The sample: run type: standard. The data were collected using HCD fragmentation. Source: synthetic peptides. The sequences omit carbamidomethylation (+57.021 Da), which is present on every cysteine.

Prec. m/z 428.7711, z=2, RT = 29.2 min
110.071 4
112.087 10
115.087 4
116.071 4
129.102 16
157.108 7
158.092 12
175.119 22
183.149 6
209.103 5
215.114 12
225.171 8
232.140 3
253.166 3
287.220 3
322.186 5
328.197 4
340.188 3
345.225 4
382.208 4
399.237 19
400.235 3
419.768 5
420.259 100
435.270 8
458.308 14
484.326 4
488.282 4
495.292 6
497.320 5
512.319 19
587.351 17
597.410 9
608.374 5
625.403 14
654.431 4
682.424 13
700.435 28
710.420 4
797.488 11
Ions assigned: {"Imm-R-NH3": 112.087, "y1-H2O": 157.108, "y1-NH3": 158.092, "y1": 175.119, "y2-NH3": 215.114, "y2": 232.140, "b2-NH3": 253.166, "y3-NH3": 328.197, "y3": 345.225, "b3-NH3": 382.208, "b3": 399.237, "precursor-H2O++": 419.768, "precursor-NH3++": 420.259, "y4": 458.308, "a4": 484.326, "b4-NH3": 495.292, "b4": 512.319, "y5": 587.351, "a5": 597.410, "b5-NH3": 608.374, "b5": 625.403, "a6": 654.431, "b6": 682.424, "y6": 700.435}
Putative peptide: RLELLGR
Assignment confidence: 0.99
Chemical formula: C37H69N13O10
Mass error: -1.6 ppm
Explained intensity: 79%
Precursor neutral mass: 855.528 Da
Order taken from the database: none